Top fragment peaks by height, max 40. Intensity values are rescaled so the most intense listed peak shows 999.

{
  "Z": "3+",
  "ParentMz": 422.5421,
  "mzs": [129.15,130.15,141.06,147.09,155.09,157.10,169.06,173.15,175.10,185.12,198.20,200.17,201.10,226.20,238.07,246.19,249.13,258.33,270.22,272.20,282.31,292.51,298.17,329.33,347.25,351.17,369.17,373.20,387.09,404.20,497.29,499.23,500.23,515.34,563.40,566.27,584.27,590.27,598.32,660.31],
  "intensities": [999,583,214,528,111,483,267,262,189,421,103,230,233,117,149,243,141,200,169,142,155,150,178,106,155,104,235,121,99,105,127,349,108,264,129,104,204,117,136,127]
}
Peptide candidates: {"SPAEAKS[+79.9663]PATVK": 0.95}
Modified residues: phosphorylation on S7 | Elemental formula: C51H89N14O21P | Monoisotopic mass: 1264.6064 Da | Explained intensity: 42% | Protein match: Neurofilament heavy polypeptide (Nefh, P19246) | Protein positions: 631-642 | Organism: Mus musculus | Order not shown by the fragments: A3-K6, P8-A9
Fragment assignments: 129.15 -> y1-H2O, 147.09 -> y1, 157.10 -> a2, 185.12 -> b2, 246.19 -> y2, 258.33 -> y5²⁺, 347.25 -> y3, 515.34 -> y5, 566.27 -> b6-H2O, 584.27 -> b6, 590.27 -> y11²⁺

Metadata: Sample from Mus musculus. Acquisition instrument: Orbitrap Fusion Lumos. Expect fragment mass errors of up to 0.5 m/z.